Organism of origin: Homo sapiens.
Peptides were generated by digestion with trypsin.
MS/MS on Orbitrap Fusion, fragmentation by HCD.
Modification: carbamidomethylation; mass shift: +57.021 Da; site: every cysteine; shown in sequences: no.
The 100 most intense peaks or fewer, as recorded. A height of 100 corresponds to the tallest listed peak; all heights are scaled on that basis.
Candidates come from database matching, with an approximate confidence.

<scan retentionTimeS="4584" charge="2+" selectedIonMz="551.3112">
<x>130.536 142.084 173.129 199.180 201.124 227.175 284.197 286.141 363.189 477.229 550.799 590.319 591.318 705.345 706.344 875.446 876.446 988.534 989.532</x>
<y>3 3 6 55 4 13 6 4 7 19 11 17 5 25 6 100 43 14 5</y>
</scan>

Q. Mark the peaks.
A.
a2 199.180
b2 227.175
b3 284.197
internal GID 286.141
y3 363.189
y4 477.229
y5 590.319
y5 iso1 591.318
y6 705.345
y6 iso1 706.344
y8 875.446
y8 iso1 876.446
y9 988.534
y9 iso1 989.532

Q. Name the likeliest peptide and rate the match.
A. IIGIDINSEK
Match confidence: 99%
Next best: none

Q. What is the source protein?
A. All-trans-retinol dehydrogenase [NAD(+)] ADH4 (ADH4, P08319), residues 225 to 234.

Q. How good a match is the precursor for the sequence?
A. Expected m/z 551.3111; deviation +0.1 ppm.

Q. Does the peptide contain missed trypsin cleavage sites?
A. It has none.

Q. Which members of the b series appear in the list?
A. b2 and b3.